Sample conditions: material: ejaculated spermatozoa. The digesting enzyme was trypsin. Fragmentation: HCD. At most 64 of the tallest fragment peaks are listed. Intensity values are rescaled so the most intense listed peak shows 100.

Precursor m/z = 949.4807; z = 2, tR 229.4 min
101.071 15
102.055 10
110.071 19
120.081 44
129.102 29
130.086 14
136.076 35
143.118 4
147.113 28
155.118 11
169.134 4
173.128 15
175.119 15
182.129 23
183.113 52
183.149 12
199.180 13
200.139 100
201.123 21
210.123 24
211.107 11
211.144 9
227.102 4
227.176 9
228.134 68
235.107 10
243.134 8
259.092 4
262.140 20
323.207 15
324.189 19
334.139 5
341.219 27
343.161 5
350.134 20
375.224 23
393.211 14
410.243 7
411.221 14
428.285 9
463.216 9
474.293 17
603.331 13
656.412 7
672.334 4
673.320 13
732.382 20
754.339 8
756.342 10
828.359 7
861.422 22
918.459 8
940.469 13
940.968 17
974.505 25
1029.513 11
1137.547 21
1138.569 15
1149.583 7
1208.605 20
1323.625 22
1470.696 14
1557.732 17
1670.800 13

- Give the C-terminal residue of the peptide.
  Lysine, K.

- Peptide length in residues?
  It contains 16 residues.

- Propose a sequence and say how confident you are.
  QVLSFDAYLEEEVLDK 90%

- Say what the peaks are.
  101.071 is a1, 102.055 is immonium E, 120.081 is immonium F, 129.102 is y1-H2O, 130.086 is y1-NH3, 136.076 is immonium Y, 147.113 is y1, 173.128 is internal LS-CO, 183.113 is internal LS-H2O, 200.139 is a2, 201.123 is internal LS, 210.123 is b2-H2O, 211.107 is b2-NH3, 228.134 is b2, 235.107 is internal SF, 243.134 is internal LE, 259.092 is internal EE, 262.140 is y2, 323.207 is b3-H2O, 324.189 is b3-NH3, 334.139 is internal FDA, 341.219 is b3, 350.134 is internal SFD, 375.224 is y3, 410.243 is b4-H2O, 411.221 is b4-NH3, 463.216 is internal LSFD, 474.293 is y4, 603.331 is y5, 672.334 is b6-H2O, 673.320 is b6-NH3, 732.382 is y6, 861.422 is y7, 940.469 is precursor-H2O^2, 940.968 is precursor-NH3^2, 974.505 is y8, 1208.605 is y10, 1323.625 is y11, 1470.696 is y12, 1557.732 is y13, 1670.800 is y14

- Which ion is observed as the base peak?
  The ion a2 accounts for m/z 200.139: the first 2 residues (QV), charge 1+, minus CO.